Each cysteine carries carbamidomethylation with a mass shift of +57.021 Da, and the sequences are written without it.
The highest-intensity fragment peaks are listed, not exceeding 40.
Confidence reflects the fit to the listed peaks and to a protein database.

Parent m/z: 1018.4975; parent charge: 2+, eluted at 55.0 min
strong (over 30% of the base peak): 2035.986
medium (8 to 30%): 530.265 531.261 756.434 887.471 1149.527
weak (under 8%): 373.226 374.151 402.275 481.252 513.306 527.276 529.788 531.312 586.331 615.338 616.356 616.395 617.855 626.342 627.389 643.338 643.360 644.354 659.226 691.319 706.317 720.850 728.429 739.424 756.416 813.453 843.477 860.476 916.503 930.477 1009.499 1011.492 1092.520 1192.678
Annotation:
| m/z | ion |
|---|---|
| 402.275 | y4 |
| 531.312 | y5 +E |
| 1092.520 | y10 |
| 1149.527 | y11 +G |
| 530.265 | b5 |
| 643.338 | b6 +I |
| 756.434 | b7 +I |
| 887.471 | b8 +M |
| 513.306 | y5-H2O |
| 1009.499 | p-H2O²⁺ |
| 2035.986 | p |
Putative peptide: MGLVEIIMGEETSDEALAK
Match probability: 0.90
Formula: C86H146N20O32S2
Monoisotopic mass: 2034.9853 Da
Explained intensity: 59%
Bond coverage: 7 of 18
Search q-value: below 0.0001
Protein match: Multifunctional fatty acid oxidation complex subunit alpha FadJ (CCNA_00074, A0A0H3C4F3)
Location: 468-486
Order not fixed by the main ion series: M1-E5, E10-D14, A16-K19

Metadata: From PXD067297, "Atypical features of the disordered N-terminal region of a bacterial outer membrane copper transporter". The sample was obtained from Caulobacter vibrioides NA1000. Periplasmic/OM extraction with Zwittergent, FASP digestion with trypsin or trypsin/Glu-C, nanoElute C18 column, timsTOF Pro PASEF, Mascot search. Recorded for this sample: strain: NA1000; medium: PYE. Peptides were generated by digestion with trypsin. The mass spectrometer used for acquisition was timsTOF Pro.